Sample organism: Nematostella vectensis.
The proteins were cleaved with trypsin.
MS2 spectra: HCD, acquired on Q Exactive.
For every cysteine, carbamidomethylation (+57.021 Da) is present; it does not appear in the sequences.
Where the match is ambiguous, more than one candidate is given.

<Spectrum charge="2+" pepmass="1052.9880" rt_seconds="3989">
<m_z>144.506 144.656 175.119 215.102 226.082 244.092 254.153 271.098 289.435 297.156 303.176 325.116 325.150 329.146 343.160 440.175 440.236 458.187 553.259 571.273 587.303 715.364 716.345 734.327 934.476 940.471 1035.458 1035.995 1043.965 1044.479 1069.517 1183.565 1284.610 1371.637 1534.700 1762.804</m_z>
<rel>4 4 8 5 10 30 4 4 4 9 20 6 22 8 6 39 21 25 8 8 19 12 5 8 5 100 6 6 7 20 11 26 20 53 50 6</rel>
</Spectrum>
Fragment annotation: 175.119 y1, 303.176 y2, 440.236 y3, 587.303 y4, 715.364 y6, 940.471 y8, 1069.517 y9, 1183.565 y10, 1284.610 y11, 1371.637 y12, 1534.700 y13, 1762.804 y15, 244.092 b2, 343.160 b3, 458.187 b4, 571.273 b5, 734.327 b6, 226.082 b2-H2O, 325.150 b3-H2O, 440.175 b4-H2O, 553.259 b5-H2O, 1044.479 prec-NH3 2+, 215.102 internal VD, 329.146 internal NVD
What it could be:
  ENVDIYSTNEPQGAFHQR (confidence 0.99)
Modified residues: none
Formula: C90H133N27O32
Calculated mass: 2103.9610 Da
Error: +0.2 ppm
Matched intensity: 89%
Cleavages seen: 14 of 17
Protein match: 26S proteasome regulatory subunit RPN3 (NEMVEDRAFT_v1g233482, A7SQQ7)
Residues: 424-441
Organism: Nematostella vectensis
Precursor neutral mass: 2103.961 Da
Order not fixed by the main ion series: E1-N2, P11-Q12, G13-A14